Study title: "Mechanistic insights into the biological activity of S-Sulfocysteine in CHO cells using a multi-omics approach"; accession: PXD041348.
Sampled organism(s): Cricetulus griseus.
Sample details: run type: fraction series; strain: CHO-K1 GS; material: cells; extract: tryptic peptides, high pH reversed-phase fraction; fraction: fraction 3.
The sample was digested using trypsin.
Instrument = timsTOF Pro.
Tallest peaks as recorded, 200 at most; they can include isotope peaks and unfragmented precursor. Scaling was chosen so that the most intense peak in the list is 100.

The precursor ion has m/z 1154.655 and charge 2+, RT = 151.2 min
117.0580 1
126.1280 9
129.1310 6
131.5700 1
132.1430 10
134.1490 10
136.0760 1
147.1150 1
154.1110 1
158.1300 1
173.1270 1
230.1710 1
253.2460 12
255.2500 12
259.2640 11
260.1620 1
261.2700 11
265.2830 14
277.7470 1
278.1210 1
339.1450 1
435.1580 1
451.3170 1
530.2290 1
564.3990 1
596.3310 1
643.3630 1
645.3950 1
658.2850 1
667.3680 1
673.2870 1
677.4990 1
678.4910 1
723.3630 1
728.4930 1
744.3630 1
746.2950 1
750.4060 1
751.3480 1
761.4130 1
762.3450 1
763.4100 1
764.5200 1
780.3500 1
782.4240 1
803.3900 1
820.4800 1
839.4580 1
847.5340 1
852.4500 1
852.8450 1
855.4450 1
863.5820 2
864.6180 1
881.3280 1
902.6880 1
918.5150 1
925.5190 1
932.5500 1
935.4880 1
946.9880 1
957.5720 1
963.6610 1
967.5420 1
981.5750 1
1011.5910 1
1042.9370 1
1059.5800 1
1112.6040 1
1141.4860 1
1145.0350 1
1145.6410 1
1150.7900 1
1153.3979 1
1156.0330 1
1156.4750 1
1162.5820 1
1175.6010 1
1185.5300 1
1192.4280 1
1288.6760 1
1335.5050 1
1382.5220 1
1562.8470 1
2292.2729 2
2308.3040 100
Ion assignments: 126.1280 is reporter ion, 129.1310 is reporter ion, 132.1430 is reporter ion, 134.1490 is reporter ion, 136.0760 is Y immonium, 451.3170 is y1, 564.3990 is y2, 596.3310 is b3, 667.3680 is b4, 677.4990 is y3, 750.4060 is b5-H2O, 764.5200 is y4, 839.4580 is b6, 863.5820 is y5, 935.4880 is b7-H2O, 1145.6410 is prec-H2O++, 2308.3040 is prec
Suggested sequence: (tmtpro)-YGAATANYTEVVSLLK(tmtpro)
Posterior probability: 60%
Alternative assignments: something else (prob. 40%)